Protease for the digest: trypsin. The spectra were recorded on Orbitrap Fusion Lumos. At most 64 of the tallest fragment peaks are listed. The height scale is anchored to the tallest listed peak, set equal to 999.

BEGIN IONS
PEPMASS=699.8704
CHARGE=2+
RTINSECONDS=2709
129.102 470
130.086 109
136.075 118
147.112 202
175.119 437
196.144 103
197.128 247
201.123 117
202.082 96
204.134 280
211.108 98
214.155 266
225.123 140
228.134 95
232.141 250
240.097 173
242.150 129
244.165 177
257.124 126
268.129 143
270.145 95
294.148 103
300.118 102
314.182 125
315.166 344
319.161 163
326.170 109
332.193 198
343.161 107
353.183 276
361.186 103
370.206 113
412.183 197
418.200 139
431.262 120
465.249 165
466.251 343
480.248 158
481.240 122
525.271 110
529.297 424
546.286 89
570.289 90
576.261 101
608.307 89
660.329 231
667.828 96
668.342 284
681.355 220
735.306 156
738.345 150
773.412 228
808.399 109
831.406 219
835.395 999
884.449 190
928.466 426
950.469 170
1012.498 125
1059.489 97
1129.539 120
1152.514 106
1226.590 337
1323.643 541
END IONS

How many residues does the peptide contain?
A total of 12 residues.

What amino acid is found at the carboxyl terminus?
K, lysine.

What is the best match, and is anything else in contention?
* QLQQQLNDVQGK, confident, 99%

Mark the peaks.
* 129.102 = y1-H2O
* 315.166 = y3-NH3
* 204.134 = y2
* 353.183 = b3-NH3
* 214.155 = a2
* 660.329 = y6
* 773.412 = y7
* 147.112 = y1
* 332.193 = y3
* 884.449 = y8-NH3
* 950.469 = b8-H2O
* 225.123 = b2-NH3
* 242.150 = b2
* 1012.498 = y9-NH3
* 314.182 = y3-H2O
* 481.240 = b4-NH3
* 431.262 = y4
* 370.206 = b3
* 130.086 = y1-NH3
* 343.161 = internal LND
* 570.289 = y10-H2O²⁺
* 546.286 = y5
* 608.307 = b5-H2O

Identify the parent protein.
Myosin tail domain-containing protein (g.42324, A0A1B6GK22, Cuerna arida), residues 332 to 343.

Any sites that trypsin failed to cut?
The peptide contains none.

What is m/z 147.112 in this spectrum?
The peak at m/z 147.112 is y1: the last residue (K), charge 1+.